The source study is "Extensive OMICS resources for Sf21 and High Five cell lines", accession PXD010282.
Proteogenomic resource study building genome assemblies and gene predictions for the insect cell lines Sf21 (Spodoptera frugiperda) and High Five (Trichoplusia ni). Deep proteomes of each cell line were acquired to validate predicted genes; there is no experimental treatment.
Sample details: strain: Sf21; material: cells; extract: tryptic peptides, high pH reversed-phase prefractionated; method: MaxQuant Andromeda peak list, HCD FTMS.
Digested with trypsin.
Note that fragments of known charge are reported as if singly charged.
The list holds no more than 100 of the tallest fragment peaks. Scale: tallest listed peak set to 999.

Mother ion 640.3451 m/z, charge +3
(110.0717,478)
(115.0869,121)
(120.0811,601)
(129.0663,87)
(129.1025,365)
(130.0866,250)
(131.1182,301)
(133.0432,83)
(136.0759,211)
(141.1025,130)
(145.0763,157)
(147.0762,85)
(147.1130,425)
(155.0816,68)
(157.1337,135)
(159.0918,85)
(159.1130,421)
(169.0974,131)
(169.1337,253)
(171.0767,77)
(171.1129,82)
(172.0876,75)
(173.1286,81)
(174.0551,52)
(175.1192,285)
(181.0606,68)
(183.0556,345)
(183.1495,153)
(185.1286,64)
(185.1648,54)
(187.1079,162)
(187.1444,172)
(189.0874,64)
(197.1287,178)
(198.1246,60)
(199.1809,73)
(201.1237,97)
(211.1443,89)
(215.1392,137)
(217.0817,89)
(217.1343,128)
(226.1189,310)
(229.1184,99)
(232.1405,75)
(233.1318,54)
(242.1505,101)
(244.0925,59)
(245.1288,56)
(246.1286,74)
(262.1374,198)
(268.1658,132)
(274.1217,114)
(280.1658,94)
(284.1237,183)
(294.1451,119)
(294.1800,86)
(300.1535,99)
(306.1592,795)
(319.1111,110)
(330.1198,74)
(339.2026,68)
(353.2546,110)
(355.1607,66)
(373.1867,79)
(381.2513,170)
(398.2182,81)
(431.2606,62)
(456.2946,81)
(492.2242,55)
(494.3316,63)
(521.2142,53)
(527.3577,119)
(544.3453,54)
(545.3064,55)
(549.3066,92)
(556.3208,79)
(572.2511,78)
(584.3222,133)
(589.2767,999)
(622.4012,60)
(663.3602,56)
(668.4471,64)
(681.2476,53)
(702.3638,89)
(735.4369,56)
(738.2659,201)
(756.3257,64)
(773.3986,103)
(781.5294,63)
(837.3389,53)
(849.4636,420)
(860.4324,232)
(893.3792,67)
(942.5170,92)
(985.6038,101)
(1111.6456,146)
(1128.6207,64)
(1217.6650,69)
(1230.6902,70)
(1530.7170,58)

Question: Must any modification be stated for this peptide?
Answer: No, none to report.

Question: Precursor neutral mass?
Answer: (m/z − 1.00728) × 3 = 1918.013 Da.

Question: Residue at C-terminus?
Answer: R, arginine.

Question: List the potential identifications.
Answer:
- SVFLHPPAPISALPADMR	near certain, 99%

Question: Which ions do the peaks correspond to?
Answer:
110.07 immonium H
120.08 immonium F
159.11 a2
169.10 b2-H2O
175.12 y1
187.11 b2
284.12 PAD internal
306.16 y2
398.22 FLH internal
492.22 y4
556.32 a5
572.25 y5-NH3
584.32 b5
589.28 y5
663.36 b6-H2O
702.36 y6
773.40 y7
849.46 b8
860.43 y8
1128.62 b11-H2O
1217.67 b12

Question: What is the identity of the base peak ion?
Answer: At m/z 589.2767 the ion is y5, which denotes the last 5 residues (PADMR), charge 1+.

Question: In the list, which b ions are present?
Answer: b2, b5, b8 and b12.

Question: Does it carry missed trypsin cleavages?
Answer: Missed cleavages: none.

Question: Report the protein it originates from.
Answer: Armadillo repeat-containing protein 8 (LOC118272730, A0A9R0DLY3, Spodoptera frugiperda), residues 125 to 142; the same sequence is also encoded elsewhere (other genes: 1).